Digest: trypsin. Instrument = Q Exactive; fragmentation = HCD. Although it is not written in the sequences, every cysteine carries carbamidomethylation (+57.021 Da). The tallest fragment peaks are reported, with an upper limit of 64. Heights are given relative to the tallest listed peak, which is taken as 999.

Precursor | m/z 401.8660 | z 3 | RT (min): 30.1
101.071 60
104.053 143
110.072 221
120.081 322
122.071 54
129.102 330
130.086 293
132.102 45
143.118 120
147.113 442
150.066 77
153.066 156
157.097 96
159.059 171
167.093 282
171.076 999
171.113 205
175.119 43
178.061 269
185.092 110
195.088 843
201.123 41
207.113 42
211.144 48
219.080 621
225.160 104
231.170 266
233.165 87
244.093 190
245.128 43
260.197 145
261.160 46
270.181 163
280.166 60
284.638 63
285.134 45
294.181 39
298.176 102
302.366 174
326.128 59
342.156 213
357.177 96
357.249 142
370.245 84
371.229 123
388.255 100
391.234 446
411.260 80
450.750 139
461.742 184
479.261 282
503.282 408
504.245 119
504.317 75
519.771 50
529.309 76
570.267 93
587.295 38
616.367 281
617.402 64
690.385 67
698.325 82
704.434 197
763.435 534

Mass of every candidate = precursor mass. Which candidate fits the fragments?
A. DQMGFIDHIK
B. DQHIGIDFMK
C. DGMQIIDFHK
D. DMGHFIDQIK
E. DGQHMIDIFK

(D)
For the b and y ions, the match counts are 3 for A, 2 for B, 2 for C, 8 for D and 2 for E.

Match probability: 99%
Marked peaks: a2 at 219.080 | y6 at 763.435 | y1 at 147.113 | y4 at 503.282 | y1-H2O at 129.102 | Imm-F at 120.081 | y1-NH3 at 130.086 | y8^2 at 479.261 | y5 at 616.367 | Imm-H at 110.072 | b6-H2O^2 at 342.156 | y2 at 260.197 | Imm-M at 104.053 | y7^2 at 450.750 | y3-NH3 at 371.229 | internal FIDQ at 504.245 | y3 at 388.255 | internal IDQ at 357.177 | y3-H2O at 370.245 | Imm-Q at 101.071 | internal MGH at 326.128